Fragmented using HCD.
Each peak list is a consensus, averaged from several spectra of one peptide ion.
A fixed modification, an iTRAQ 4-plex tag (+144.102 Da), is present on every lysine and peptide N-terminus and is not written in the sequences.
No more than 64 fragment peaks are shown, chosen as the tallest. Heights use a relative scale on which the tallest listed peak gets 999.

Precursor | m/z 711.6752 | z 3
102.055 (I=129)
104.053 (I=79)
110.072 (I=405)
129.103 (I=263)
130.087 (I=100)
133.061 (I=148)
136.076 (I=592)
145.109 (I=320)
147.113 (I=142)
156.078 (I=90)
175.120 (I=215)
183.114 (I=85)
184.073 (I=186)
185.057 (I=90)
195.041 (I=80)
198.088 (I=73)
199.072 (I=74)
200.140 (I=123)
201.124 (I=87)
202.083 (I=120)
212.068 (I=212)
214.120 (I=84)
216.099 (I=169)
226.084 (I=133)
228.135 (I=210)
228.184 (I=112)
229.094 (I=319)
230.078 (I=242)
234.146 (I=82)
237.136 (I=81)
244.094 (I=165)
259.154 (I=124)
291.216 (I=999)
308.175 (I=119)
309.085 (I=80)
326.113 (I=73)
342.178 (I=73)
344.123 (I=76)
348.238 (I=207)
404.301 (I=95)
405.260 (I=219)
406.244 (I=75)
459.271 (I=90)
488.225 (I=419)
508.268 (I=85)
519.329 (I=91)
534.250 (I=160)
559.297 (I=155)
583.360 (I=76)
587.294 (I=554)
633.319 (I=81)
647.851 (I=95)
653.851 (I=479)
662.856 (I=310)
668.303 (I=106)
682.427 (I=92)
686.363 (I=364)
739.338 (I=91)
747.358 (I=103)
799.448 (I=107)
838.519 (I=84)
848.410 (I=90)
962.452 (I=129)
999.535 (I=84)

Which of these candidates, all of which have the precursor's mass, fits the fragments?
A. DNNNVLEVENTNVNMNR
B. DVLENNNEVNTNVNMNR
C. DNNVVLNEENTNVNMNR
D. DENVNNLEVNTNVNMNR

The answer is C. Matched b and y ions per candidate: 7 for A, 6 for B, 10 for C and 6 for D.

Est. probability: 99%
Fragment assignments:
| m/z | ion |
|---|---|
| 102.055 | imm. E |
| 104.053 | imm. M |
| 145.109 | tag ion |
| 175.120 | y1 |
| 488.225 | b3 |
| 534.250 | y4 |
| 559.297 | a4 |
| 587.294 | b4 |
| 633.319 | y5 |
| 686.363 | b5 |
| 747.358 | y6 |
| 799.448 | b6 |
| 848.410 | y7 |
| 962.452 | y8 |